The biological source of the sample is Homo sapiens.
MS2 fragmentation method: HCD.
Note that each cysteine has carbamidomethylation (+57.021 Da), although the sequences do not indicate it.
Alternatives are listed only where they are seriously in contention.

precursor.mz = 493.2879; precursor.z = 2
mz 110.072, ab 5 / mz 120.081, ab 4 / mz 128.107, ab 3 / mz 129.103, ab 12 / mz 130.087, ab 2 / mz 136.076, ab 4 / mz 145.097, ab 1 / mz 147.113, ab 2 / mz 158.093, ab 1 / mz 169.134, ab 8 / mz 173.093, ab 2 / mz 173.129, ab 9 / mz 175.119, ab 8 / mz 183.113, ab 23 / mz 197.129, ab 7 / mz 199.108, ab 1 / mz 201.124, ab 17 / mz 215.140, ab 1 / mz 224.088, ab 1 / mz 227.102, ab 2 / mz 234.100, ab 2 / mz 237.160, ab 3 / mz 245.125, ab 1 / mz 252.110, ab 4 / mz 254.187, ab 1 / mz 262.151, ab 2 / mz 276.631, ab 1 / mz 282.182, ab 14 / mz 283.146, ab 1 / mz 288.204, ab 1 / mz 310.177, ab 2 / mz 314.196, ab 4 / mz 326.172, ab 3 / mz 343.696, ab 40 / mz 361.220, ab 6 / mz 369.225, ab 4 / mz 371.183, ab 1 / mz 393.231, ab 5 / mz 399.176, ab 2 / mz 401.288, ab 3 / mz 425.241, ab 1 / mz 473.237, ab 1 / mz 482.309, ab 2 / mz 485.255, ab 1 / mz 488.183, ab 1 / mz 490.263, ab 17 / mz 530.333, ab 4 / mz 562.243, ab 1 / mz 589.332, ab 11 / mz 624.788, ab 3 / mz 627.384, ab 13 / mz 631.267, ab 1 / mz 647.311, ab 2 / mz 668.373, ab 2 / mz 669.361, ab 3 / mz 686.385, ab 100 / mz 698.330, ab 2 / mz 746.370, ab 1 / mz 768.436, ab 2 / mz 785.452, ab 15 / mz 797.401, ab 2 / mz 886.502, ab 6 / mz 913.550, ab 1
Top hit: VTVPVEVSR
Probability: 99%
Modifications: none
Monoisotopic mass: 984.5604 Da
Protein match: Clusterin (CLU, P10909)
Location: 417-425
Protein's organism: Homo sapiens
Observed mass: 984.561 Da
Order taken from the database: none
Assigned peaks: 175.119 y1 | 262.151 y2 | 361.220 y3 | 490.263 y4 | 589.332 y5 | 686.385 y6 | 343.696 y6²⁺ | 785.452 y7 | 393.231 y7²⁺ | 886.502 y8 | 201.124 b2 | 158.093 y1-NH3 | 245.125 y2-NH3 | 473.237 y4-NH3 | 668.373 y6-H2O | 669.361 y6-NH3 | 183.113 b2-H2O | 282.182 b3-H2O | 173.129 a2 | 169.134 internal VP-CO | 197.129 internal VP | 326.172 internal PVE | 425.241 internal VPVE